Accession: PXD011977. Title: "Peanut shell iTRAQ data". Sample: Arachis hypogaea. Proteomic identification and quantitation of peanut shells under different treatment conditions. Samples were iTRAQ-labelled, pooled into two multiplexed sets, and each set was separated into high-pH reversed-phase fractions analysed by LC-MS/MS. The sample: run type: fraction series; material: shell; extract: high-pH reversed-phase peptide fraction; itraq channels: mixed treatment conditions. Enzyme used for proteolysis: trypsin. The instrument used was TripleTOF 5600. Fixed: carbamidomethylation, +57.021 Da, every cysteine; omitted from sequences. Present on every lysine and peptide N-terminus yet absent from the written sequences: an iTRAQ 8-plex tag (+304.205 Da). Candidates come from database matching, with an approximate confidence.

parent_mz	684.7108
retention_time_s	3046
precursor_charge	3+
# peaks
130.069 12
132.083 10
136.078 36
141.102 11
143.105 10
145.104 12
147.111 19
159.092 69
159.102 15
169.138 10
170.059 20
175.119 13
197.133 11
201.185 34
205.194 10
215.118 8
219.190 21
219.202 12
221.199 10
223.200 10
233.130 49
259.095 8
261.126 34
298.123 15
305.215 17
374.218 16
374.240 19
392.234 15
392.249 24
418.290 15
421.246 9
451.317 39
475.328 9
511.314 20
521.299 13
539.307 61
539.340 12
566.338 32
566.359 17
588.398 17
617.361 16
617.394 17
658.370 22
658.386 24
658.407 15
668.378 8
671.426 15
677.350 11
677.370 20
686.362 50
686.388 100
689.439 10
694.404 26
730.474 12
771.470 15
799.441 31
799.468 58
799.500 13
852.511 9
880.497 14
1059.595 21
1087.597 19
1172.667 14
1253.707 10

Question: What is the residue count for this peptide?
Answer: Residue count: 11.

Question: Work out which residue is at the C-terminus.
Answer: It is lysine (K).

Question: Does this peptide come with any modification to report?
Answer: The answer is no.

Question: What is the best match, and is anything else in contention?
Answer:
1. SFFIPYLWQDK, 99%

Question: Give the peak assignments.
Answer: 686.388 = b(3) | 159.092 = W immonium | 539.307 = b(2) | 799.468 = b(4) | 233.130 = int(PY-CO) | 451.317 = y(1) | 136.078 = Y immonium | 261.126 = int(PY) | 566.338 = y(2) | 694.404 = y(3) | 392.249 = b(1) | 658.386 = a(3) | 1059.595 = b(6) | 511.314 = a(2) | 677.370 = y(3)-NH3 | 305.215 = tag ion | 771.470 = a(4) | 1172.667 = b(7) | 880.497 = y(4) | 521.299 = b(2)-H2O | 1253.707 = y(7) | 668.378 = b(3)-H2O

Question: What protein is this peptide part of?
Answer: Mannosyltransferase (Ahy_A03g014772, A0A445DYV0), residues 543 to 553.

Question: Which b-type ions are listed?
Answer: b1, b2, b3, b4, b6 and b7.

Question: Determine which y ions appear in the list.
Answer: y1, y2, y3, y4 and y7.